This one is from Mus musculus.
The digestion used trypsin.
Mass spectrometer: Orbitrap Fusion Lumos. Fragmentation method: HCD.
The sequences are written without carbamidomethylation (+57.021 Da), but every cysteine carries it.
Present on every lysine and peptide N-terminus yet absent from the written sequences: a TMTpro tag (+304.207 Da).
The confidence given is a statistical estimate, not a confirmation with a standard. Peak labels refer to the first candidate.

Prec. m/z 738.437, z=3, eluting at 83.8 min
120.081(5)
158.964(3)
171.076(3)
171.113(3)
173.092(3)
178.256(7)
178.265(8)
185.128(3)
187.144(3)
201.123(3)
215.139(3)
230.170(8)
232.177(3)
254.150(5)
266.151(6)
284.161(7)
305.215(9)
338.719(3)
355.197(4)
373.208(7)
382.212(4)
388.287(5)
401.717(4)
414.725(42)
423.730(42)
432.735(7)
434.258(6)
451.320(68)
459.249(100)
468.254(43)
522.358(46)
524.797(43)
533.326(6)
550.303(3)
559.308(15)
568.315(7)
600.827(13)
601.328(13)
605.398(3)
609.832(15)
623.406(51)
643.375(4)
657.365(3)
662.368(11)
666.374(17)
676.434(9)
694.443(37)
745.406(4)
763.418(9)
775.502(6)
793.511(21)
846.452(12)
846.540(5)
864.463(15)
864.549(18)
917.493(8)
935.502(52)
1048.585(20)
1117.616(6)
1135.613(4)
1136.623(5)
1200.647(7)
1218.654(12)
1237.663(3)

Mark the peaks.
171.113: internal AV, 173.092: internal TA, 185.128: internal AL, 187.144: internal TI-CO, 201.123: internal LS, 215.139: internal TI, 305.215: cleaved tag, 338.719: y4-H2O 2+, 373.208: internal TALS, 434.258: b1, 451.320: y1, 522.358: y2, 533.326: b2, 605.398: y3-H2O, 623.406: y3, 662.368: b3, 676.434: y4-H2O, 694.443: y4, 745.406: b4-H2O, 763.418: b4, 775.502: y5-H2O, 793.511: y5, 846.452: b5-H2O, 846.540: y6-H2O, 864.463: b5, 864.549: y6, 917.493: b6-H2O, 935.502: b6, 1048.585: b7, 1117.616: b8-H2O, 1135.613: b8, 1136.623: b8 13C, 1218.654: b9-H2O

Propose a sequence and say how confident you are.
EVETTALSTIAVATAK - firm

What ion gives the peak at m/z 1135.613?
The ion b8 accounts for m/z 1135.613: the first 8 residues (EVETTALS), charge 1+.

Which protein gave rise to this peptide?
Titin (Ttn, A2ASS6), residues 651 to 666.

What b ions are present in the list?
b1, b2, b3, b4, b5, b6, b7 and b8.

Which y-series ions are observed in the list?
y1, y2, y3, y4, y5 and y6.